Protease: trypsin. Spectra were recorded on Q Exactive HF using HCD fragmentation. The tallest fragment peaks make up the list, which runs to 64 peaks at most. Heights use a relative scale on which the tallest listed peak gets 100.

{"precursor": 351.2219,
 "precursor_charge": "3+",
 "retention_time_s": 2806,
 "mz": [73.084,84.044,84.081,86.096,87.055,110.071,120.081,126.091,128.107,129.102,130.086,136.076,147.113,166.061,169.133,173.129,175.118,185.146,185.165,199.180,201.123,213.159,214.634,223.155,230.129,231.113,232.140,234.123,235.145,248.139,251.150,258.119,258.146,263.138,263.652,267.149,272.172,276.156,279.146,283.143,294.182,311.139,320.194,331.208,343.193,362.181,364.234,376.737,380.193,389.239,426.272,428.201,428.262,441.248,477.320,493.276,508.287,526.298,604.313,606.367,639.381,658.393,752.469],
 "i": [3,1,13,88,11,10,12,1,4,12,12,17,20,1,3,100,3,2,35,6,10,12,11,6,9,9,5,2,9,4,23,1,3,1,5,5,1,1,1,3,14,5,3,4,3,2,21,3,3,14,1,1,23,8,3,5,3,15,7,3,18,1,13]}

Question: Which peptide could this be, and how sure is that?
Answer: SLVLLHLEK (0.99)

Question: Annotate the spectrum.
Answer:
* 147.113 = y1 +K
* 276.156 = y2 +E
* 389.239 = y3 +L
* 526.298 = y4 +H
* 263.652 = y4++
* 639.381 = y5 +L
* 320.194 = y5++
* 752.469 = y6 +L
* 376.737 = y6++
* 426.272 = y7++ +V
* 201.123 = b2 +SL
* 129.102 = y1-H2O
* 130.086 = y1-NH3
* 258.146 = y2-H2O
* 508.287 = y4-H2O
* 173.129 = a2
* 185.165 = LV-CO internal
* 213.159 = LV internal
* 223.155 = LH-CO internal
* 251.150 = LH internal
* 362.181 = HLE-H2O internal
* 364.234 = LLH internal
* 380.193 = HLE internal
* 477.320 = LLHL internal
* 493.276 = LHLE internal
* 84.044 = immonium E-H2O
* 84.081 = immonium K-NH3
* 86.096 = immonium L/I
* 110.071 = immonium H

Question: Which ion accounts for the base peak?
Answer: Identity of m/z 173.129: a2 - the first 2 residues (SL), charge 1+, minus CO.

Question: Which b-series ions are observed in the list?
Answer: b2.

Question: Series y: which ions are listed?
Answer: y1, y2, y3, y4, y5, y6 and y7.

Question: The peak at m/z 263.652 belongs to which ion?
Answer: Assignment for m/z 263.652: y4++, i.e. the last 4 residues (HLEK), charge 2+.